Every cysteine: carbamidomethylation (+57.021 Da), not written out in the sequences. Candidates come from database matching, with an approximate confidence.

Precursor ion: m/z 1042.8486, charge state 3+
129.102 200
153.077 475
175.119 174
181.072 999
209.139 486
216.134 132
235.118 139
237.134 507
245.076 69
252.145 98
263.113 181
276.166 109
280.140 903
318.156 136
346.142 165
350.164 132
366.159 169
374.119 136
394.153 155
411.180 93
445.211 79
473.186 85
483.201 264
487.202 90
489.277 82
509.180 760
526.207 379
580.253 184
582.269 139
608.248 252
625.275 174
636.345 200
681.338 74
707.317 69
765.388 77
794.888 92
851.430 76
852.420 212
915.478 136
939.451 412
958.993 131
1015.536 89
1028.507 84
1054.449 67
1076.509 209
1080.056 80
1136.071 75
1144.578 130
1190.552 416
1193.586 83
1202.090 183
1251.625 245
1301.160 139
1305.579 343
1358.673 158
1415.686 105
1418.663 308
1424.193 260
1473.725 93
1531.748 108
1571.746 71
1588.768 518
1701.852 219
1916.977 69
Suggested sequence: [+43.0058]-HVMDVVDEELSKLGLLDNHSSEFNVTR - high, 99%
PTMs: carbamylation on the N-terminus
Formula: C133H212N38O47S
Theoretical neutral mass: 3125.5088 Da
From protein: Lon protease homolog, mitochondrial (LONP1, P36776)
Protein positions: 433-459
Peak labels: y(1) 175.119, y(2) 276.166, y(4) 489.277, y(5) 636.345, y(6) 765.388, y(7) 852.420, y(8) 939.451, y(9) 1076.509, y(10) 1190.552, y(11) 1305.579, y(12) 1418.663, y(13) 1531.748, y(14) 1588.768, y(14) 2+ 794.888, y(15) 1701.852, y(15) 2+ 851.430, y(16) 2+ 915.478, y(17) 1916.977, y(17) 2+ 958.993, y(18) 2+ 1015.536, y(19) 2+ 1080.056, y(20) 2+ 1144.578, y(21) 2+ 1202.090, y(22) 2+ 1251.625, y(23) 2+ 1301.160, y(24) 2+ 1358.673, y(25) 2+ 1424.193, y(26) 2+ 1473.725, b(1) 181.072, b(2) 280.140, b(3) 411.180, b(4) 526.207, b(5) 625.275, y(14)-NH3 1571.746, y(20)-NH3 2+ 1136.071, y(21)-NH3 2+ 1193.586, y(25)-NH3 2+ 1415.686, a(1) 153.077, a(2) 252.145, int. SK 216.134, int. DE 245.076, int. VMD 346.142, int. DEE 374.119, int. VMDV 445.211, int. VDEE 473.186, int. DEEL 487.202

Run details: The sample derives from Homo sapiens. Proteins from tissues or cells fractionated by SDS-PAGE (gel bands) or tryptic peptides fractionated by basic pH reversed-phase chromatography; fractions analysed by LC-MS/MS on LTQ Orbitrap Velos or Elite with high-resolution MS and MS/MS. The protease used was trypsin. The data were collected using HCD fragmentation.